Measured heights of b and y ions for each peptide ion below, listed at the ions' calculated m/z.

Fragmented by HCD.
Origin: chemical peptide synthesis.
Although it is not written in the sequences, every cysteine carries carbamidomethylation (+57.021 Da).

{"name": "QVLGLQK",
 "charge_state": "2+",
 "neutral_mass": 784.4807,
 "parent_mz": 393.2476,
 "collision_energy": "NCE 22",
 "mz": [147.1128, 228.1343, 275.1714, 279.6841, 329.2183, 341.2183, 388.2554, 398.2398, 445.2769, 511.3239, 558.3610, 639.3824, 657.4294],
 "rel": [13, 12, 13, 42, 1, 2, 9, 1, 100, 1, 72, 2, 5],
 "annotation": ["y1+", "b2+", "y2+", "y5++", "y6++", "b3+", "y3+", "b4+", "y4+", "b5+", "y5+", "b6+", "y6+"]}

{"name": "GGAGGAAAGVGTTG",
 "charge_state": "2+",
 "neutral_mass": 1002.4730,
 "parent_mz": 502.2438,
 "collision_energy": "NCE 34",
 "mz": [115.0502, 177.0870, 186.0873, 243.1088, 278.1347, 300.1302, 335.1561, 371.1674, 434.2245, 442.2045, 491.2460, 513.2416, 562.2831, 570.2631, 669.3315, 726.3529, 827.4006],
 "rel": [9, 100, 33, 16, 4, 14, 4, 20, 3, 15, 5, 8, 5, 12, 10, 6, 2],
 "annotation": ["b2+", "y2+", "b3+", "b4+", "y3+", "b5+", "y4+", "b6+", "y5+", "b7+", "y6+", "b8+", "y7+", "b9+", "b10+", "b11+", "b12+"]}

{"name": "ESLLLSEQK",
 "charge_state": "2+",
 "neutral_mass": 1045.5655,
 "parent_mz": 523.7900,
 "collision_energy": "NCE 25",
 "mz": [147.1128, 217.0819, 275.1714, 302.6687, 330.1660, 359.2107, 404.2140, 415.7527, 443.2500, 459.2687, 491.2460, 556.3341, 604.3301, 643.3661, 717.4141, 772.4087, 830.4982, 900.4673, 917.5302],
 "rel": [6, 12, 9, 1, 17, 7, 7, 8, 8, 1, 100, 2, 88, 1, 31, 1, 11, 1, 2],
 "annotation": ["y1+", "b2+", "y2+", "y5++", "b3+", "y6++", "y3+", "y7++", "b4+", "y8++", "y4+", "b5+", "y5+", "b6+", "y6+", "b7+", "y7+", "b8+", "y8+"]}

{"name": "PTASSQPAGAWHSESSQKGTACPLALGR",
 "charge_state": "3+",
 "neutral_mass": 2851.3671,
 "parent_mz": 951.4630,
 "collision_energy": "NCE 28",
 "mz": [175.1190, 199.1077, 232.1404, 270.1448, 345.2245, 357.1768, 416.2616, 444.2089, 572.2675, 626.3984, 704.3180, 786.4291, 831.4174, 857.4662, 899.9468, 958.5139, 992.9865, 998.4614, 1015.5353, 1205.0901, 1248.6061],
 "rel": [25, 68, 29, 50, 22, 68, 25, 28, 55, 53, 10, 29, 15, 29, 33, 21, 24, 12, 100, 11, 12],
 "annotation": ["y1+", "b2+", "y2+", "b3+", "y3+", "b4+", "y4+", "b5+", "b6+", "y6+", "b14++", "y7+", "y16++", "y8+", "y17++", "y9+", "y18++", "b20++", "y10+", "y23++", "y24++"]}